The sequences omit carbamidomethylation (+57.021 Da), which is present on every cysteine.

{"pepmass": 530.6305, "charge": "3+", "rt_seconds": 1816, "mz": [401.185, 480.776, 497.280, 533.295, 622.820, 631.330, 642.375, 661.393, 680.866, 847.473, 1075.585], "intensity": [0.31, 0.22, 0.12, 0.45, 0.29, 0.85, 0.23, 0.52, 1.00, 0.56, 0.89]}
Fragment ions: 533.295 y5 | 661.393 y6 +K | 847.473 y7 +W | 480.776 y8++ +L | 1075.585 y9 +D | 631.330 y10++ +W | 680.866 y11++ +V | 622.820 y10-NH3++ | 497.280 b4-H2O | 401.185 int. VWD
Best match: TKVWDLWKVEGTK (almost certain)
Formula: C75H116N18O20; Calculated mass: 1588.8613 Da; Intensity explained: 96%; Bond coverage: 7 of 12; Residues the ladder does not order: T1-K2, V9-K13

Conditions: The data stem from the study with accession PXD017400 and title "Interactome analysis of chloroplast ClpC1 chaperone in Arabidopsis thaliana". The sample derives from Arabidopsis thaliana. Recorded for this sample: material: rosette leaf, StrepTactin affinity eluate. The digestion used trypsin. The data come from Q Exactive.